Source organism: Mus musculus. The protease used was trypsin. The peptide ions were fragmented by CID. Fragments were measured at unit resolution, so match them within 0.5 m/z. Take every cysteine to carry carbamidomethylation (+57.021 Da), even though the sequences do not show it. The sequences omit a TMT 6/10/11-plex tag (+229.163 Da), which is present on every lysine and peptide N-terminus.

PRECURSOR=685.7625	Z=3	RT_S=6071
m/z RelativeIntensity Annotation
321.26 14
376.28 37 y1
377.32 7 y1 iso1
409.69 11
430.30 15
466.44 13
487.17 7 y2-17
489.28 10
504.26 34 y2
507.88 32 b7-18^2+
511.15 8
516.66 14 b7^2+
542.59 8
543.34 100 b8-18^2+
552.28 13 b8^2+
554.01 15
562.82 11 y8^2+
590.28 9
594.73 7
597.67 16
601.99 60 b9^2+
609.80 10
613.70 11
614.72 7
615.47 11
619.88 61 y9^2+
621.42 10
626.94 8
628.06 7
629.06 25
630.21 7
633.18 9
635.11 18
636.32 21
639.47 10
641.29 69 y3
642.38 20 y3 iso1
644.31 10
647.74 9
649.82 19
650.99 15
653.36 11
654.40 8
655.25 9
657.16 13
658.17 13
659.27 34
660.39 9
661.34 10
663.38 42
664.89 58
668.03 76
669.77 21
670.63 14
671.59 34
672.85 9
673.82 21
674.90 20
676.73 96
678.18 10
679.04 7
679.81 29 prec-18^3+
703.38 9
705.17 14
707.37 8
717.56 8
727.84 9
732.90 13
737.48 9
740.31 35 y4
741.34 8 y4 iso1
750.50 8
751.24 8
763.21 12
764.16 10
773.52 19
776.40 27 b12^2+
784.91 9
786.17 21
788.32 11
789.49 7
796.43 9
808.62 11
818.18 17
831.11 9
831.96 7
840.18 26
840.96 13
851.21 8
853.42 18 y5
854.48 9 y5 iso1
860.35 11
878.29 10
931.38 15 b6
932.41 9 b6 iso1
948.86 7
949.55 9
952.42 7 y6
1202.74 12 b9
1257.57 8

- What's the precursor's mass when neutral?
  The neutral mass is 2054.266 Da, from (m/z − 1.00728) × 3.

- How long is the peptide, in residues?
  It contains 14 residues.

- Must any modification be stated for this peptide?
  Negative.

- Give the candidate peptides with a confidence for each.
  #1 YLQALLTAVIVHQK [very strong]